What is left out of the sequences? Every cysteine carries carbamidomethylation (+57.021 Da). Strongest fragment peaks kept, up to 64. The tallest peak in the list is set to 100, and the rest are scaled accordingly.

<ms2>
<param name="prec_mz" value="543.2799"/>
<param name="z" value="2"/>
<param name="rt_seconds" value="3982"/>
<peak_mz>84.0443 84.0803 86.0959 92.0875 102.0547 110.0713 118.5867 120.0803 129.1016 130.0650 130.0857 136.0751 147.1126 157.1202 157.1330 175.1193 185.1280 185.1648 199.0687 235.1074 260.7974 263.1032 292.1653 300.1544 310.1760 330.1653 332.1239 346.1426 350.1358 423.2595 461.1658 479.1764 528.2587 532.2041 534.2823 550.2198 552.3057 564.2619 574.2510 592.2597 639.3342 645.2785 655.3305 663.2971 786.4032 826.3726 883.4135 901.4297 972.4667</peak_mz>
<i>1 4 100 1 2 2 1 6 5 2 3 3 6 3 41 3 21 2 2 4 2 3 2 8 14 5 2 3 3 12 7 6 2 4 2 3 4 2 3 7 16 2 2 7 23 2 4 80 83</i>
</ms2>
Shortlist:
- IADFSELYK [99%]
Molecular formula: C51H76N10O16; Intensity explained: 90%; Bond coverage: 8 of 8; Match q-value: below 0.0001; Precursor neutral mass: 1084.545 Da
Matched peaks: 86.0959: imm L/I, 972.4667: y(8), 901.4297: y(7), 157.1330: a(2), 786.4032: y(6), 185.1280: b(2), 639.3342: y(5), 310.1760: y(2), 423.2595: y(3), 300.1544: b(3), 663.2971: b(6), 120.0803: imm F, 147.1126: y(1), 479.1764: internal-DFSE, 129.1016: y(1)-H2O, 330.1653: internal-SEL, 552.3057: y(4), 84.0803: imm K-NH3, 235.1074: internal-FS, 883.4135: y(7)-H2O, 130.0857: y(1)-NH3, 136.0751: imm Y, 263.1032: internal-DF, 350.1358: internal-DFS, 292.1653: y(2)-H2O, 332.1239: internal-DFS-H2O, 102.0547: imm E, 84.0443: imm E-H2O

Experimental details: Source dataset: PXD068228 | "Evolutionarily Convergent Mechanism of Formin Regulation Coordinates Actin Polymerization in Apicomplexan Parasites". Sample: Toxoplasma gondii ME49. Experimental condition: strain: ME49; extract: in-gel tryptic digest. Enzyme: trypsin. Acquisition instrument: Orbitrap Eclipse.